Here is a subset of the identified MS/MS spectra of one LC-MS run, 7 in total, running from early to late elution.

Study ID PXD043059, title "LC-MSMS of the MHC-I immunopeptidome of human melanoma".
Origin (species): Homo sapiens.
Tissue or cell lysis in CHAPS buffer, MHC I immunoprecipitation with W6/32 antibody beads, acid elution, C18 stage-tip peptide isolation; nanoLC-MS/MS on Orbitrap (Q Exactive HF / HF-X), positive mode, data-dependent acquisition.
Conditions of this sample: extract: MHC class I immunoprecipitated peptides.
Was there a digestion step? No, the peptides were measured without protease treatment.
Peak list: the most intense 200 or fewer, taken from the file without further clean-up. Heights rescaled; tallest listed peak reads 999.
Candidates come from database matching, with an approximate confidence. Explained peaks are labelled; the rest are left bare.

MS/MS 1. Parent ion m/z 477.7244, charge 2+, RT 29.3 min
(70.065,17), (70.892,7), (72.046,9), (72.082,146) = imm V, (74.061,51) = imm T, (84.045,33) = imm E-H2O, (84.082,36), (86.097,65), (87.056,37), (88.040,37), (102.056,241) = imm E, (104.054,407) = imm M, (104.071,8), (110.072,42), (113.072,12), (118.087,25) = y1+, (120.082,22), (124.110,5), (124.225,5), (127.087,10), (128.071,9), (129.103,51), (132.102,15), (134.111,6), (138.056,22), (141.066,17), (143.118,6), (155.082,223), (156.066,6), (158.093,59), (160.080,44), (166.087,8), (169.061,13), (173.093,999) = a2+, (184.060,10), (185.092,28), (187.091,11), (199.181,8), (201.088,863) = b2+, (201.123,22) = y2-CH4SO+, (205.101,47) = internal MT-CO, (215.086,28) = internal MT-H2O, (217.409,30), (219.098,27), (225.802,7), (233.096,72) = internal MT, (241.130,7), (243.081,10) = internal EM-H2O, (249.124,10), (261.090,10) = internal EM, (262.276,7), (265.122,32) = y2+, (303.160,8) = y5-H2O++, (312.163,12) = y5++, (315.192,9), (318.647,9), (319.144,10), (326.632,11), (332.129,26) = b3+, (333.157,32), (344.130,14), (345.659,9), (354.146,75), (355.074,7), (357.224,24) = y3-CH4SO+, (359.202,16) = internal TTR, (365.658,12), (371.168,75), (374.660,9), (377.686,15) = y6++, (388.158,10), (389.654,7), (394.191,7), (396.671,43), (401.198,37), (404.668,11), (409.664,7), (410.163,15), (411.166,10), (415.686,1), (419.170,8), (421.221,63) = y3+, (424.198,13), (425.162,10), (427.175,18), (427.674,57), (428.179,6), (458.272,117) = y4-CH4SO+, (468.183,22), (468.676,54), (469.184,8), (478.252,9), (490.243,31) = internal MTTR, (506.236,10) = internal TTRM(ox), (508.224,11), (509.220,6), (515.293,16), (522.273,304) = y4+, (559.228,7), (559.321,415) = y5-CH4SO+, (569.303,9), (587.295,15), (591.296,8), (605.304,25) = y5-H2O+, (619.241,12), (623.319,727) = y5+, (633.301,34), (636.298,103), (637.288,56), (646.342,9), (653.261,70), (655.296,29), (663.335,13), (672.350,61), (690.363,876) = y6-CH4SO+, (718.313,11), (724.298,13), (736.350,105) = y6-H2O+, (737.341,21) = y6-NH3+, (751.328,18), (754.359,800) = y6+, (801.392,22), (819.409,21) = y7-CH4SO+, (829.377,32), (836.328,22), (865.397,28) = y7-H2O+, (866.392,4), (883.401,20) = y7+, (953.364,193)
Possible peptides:
* AEMTTRM(ox)V: 99%
Modifications: oxidation on M7
Mass error: +3.4 ppm
Bond coverage: 7 of 7
Measured neutral mass: 953.434 Da
Order not shown by the fragments: none

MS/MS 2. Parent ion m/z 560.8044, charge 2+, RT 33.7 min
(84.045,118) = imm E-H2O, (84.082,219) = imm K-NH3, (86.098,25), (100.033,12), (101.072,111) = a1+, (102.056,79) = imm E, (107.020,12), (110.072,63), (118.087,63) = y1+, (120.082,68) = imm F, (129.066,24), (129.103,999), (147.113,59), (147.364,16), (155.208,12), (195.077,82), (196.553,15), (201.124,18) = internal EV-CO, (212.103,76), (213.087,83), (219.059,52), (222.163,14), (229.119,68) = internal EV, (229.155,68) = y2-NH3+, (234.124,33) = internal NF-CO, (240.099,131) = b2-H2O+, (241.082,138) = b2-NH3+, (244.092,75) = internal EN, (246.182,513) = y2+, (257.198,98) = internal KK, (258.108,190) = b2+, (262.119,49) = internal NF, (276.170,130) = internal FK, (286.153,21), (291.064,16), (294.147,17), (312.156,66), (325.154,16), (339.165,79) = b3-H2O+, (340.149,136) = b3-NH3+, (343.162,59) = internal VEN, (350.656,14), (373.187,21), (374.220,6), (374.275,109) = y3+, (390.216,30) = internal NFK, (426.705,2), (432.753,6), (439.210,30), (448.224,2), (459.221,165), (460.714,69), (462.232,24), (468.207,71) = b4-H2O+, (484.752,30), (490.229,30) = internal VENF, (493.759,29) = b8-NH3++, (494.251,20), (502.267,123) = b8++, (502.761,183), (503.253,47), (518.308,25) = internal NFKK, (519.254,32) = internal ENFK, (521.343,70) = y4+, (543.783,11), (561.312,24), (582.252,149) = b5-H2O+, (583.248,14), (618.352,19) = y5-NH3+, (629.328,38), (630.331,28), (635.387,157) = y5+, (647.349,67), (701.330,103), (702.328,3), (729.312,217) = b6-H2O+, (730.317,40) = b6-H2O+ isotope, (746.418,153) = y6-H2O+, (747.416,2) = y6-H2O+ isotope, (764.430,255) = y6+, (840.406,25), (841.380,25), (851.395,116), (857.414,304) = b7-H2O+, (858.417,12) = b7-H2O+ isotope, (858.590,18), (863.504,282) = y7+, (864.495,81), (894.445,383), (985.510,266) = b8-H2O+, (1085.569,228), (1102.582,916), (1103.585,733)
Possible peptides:
* QEVENFKKV: 99%
Modifications: none
Mass error: +1.6 ppm
Bond coverage: 7 of 8
Measured neutral mass: 1119.594 Da
Order not shown by the fragments: Q1-E2

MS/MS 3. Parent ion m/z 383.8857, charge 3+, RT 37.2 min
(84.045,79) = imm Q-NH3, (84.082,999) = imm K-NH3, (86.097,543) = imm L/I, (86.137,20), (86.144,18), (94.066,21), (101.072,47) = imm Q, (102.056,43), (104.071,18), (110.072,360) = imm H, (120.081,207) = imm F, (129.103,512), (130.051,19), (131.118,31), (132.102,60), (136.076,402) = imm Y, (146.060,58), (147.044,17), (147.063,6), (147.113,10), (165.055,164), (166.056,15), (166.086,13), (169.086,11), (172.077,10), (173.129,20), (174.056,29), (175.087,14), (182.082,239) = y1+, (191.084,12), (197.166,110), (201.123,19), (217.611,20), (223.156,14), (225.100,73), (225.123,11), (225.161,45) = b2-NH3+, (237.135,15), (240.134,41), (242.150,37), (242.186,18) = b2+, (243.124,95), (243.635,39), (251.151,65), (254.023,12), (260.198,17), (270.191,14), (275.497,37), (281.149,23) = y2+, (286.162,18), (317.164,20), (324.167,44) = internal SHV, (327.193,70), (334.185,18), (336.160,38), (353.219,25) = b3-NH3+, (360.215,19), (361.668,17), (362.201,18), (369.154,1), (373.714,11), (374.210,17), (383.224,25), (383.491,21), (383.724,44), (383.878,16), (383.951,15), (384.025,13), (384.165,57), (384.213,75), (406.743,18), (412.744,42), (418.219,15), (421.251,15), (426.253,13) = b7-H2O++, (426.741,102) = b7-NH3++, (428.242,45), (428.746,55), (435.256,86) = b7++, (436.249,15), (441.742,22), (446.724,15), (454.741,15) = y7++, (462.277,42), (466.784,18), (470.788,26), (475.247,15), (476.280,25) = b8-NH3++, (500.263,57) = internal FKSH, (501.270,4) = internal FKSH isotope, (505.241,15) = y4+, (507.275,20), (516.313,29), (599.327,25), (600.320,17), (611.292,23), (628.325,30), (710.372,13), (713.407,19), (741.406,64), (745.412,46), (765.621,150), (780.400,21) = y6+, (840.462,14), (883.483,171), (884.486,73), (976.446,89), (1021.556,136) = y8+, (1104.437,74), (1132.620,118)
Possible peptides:
* KLQFKSHVY: 99%
Modifications: none
Mass error: +0.9 ppm
Bond coverage: 6 of 8
Measured neutral mass: 1148.635 Da
Order not shown by the fragments: F4-K5, S6-H7

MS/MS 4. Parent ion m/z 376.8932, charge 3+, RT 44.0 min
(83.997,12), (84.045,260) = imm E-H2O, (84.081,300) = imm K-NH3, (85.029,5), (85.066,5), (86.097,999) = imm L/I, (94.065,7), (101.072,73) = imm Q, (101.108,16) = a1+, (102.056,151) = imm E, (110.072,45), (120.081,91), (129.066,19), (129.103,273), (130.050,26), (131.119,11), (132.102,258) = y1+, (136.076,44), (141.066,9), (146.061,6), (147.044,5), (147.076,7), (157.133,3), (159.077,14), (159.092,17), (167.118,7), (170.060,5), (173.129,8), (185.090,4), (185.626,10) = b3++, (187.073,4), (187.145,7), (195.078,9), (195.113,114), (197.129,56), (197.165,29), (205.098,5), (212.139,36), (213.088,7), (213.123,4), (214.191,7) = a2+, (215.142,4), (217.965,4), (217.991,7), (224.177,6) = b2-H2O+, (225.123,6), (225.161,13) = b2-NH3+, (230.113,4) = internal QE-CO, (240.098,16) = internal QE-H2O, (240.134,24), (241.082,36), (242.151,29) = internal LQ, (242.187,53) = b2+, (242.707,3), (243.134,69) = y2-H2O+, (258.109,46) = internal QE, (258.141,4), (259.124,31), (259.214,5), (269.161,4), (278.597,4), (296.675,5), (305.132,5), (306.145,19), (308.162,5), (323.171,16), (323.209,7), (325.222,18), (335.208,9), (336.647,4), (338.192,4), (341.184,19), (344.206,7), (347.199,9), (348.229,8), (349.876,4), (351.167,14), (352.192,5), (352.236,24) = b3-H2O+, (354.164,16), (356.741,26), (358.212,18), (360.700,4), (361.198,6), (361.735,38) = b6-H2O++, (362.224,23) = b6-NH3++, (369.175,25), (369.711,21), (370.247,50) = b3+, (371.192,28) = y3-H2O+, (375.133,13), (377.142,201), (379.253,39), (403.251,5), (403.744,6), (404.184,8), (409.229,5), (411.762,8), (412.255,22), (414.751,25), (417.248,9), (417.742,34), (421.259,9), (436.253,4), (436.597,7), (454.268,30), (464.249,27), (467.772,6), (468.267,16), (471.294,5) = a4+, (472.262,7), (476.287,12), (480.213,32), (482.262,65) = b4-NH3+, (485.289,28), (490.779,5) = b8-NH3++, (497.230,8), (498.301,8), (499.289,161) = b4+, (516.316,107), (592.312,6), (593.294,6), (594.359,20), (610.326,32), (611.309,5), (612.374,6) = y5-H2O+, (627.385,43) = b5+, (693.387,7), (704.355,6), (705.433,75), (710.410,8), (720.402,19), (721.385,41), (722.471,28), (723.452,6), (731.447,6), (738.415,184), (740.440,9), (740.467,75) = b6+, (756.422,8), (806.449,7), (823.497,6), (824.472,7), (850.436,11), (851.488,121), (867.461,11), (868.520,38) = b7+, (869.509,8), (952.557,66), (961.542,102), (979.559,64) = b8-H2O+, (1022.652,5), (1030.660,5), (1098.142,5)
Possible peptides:
* KLQEKIQEL: 99%
Modifications: none
Mass error: +2.4 ppm
Bond coverage: 7 of 8
Measured neutral mass: 1127.658 Da
Order not shown by the fragments: K1-L2

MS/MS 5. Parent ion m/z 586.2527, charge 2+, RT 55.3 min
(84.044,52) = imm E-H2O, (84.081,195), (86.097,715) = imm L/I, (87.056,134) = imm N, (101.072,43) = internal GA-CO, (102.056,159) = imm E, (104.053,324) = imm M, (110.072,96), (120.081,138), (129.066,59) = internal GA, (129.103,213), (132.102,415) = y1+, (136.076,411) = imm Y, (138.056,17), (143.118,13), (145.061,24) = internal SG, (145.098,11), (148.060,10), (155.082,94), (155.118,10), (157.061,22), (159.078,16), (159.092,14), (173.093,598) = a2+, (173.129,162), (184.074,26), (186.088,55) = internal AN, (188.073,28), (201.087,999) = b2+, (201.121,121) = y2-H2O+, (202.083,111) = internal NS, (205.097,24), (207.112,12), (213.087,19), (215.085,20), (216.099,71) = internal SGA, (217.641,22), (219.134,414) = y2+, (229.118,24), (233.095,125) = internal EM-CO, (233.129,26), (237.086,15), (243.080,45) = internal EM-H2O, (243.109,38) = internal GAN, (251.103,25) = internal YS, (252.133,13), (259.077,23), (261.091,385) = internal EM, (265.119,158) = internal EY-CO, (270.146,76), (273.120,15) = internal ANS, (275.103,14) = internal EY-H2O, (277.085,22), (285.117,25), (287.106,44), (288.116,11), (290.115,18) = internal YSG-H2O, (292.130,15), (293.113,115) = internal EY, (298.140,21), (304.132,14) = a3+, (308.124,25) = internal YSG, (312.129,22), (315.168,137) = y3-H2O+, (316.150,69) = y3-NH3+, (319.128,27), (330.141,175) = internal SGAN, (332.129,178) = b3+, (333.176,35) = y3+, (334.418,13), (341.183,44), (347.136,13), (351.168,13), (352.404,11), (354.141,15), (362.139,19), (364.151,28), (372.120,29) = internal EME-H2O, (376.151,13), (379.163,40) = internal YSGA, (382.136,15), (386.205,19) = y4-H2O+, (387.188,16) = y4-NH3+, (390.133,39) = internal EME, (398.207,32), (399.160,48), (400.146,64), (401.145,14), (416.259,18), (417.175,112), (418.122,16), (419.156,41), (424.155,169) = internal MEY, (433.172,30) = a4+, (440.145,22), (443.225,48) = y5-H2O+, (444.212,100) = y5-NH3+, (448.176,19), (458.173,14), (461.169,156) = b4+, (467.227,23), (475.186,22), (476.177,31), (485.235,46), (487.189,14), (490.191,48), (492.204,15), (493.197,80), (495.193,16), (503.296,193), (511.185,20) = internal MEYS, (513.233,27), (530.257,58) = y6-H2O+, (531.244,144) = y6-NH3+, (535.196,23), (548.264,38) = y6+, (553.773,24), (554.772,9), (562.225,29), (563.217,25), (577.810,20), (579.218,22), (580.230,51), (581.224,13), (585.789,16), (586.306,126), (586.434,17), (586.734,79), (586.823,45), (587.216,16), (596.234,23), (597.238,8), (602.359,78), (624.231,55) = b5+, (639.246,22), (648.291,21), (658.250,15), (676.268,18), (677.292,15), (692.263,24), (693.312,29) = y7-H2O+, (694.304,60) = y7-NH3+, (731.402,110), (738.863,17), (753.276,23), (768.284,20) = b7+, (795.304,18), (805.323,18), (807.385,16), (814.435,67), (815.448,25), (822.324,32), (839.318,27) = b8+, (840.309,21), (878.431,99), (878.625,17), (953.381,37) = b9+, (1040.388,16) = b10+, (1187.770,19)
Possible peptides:
* AEMEYSGANSI: 99%
Modifications: none
Mass error: +3.9 ppm
Bond coverage: 8 of 10
Measured neutral mass: 1170.491 Da
Order not shown by the fragments: A1-E2, S6-G7

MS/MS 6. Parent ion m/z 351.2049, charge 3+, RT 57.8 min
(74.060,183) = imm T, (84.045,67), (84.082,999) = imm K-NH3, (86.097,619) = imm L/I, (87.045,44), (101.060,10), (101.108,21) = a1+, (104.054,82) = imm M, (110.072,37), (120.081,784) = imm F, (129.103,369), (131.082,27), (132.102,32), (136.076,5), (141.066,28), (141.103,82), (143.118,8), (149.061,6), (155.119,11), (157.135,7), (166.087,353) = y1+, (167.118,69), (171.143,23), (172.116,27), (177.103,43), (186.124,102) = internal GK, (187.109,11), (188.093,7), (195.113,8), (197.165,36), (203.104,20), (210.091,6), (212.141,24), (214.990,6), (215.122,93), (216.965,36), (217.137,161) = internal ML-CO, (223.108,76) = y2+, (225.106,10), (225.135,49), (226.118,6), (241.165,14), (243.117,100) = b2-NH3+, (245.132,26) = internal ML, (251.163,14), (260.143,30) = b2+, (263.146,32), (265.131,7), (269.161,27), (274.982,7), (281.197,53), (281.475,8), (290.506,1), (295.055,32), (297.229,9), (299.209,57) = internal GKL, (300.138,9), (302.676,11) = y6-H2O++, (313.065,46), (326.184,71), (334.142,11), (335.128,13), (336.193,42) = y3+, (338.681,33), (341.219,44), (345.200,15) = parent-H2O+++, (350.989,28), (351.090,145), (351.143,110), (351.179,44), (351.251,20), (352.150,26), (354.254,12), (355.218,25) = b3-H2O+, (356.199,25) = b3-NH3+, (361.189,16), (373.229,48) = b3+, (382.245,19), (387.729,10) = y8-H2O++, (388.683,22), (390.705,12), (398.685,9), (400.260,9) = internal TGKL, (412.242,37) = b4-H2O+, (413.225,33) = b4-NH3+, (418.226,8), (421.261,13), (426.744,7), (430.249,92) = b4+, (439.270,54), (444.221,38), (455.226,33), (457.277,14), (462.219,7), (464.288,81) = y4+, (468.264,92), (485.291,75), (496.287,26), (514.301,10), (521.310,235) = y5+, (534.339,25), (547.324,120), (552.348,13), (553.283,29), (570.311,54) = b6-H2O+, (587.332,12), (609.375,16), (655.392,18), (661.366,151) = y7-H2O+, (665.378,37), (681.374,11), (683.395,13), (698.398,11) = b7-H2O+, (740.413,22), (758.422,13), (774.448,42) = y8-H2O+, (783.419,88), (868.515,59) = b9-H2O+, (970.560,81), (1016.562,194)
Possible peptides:
* KMLGTGKLGF: 99%
Modifications: none
Mass error: +3.1 ppm
Bond coverage: 8 of 9
Measured neutral mass: 1050.593 Da
Order not shown by the fragments: K1-M2

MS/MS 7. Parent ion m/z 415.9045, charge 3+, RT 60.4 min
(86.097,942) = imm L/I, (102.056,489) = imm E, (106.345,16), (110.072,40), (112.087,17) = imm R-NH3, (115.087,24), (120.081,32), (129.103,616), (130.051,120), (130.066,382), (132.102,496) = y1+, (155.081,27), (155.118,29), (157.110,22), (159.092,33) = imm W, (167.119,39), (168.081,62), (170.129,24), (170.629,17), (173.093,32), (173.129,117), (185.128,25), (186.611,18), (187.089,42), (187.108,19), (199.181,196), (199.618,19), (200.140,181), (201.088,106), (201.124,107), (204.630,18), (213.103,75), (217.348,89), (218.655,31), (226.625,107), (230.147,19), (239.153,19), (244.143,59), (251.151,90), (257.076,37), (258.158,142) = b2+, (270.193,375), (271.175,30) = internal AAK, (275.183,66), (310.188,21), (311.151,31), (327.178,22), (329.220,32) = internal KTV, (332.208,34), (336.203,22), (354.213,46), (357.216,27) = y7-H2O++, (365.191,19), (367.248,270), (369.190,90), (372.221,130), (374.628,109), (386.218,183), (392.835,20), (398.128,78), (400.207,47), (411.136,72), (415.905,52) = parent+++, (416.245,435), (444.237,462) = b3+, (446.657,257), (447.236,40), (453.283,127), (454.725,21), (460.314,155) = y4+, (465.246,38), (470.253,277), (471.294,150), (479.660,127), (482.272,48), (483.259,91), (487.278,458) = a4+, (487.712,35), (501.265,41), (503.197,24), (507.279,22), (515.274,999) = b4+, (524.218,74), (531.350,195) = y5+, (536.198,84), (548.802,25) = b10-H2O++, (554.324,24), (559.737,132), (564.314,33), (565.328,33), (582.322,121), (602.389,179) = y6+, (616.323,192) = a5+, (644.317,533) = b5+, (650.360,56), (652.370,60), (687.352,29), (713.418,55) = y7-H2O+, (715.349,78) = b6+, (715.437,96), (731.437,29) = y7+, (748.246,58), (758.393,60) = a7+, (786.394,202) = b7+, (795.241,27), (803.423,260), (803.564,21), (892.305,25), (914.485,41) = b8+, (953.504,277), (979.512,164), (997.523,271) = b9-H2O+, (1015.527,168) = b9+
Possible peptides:
* RTWAEAAKTVL: 99%
Modifications: none
Mass error: +3.2 ppm
Bond coverage: 9 of 10
Measured neutral mass: 1244.692 Da
Order not shown by the fragments: R1-T2
Likely co-fragmented peptide: RLPPEGILHNV (3+, m/z 415.58): b2+ 270.193, b3+ 367.248, y3+ 369.190, y4+ 482.272, b6+ 650.360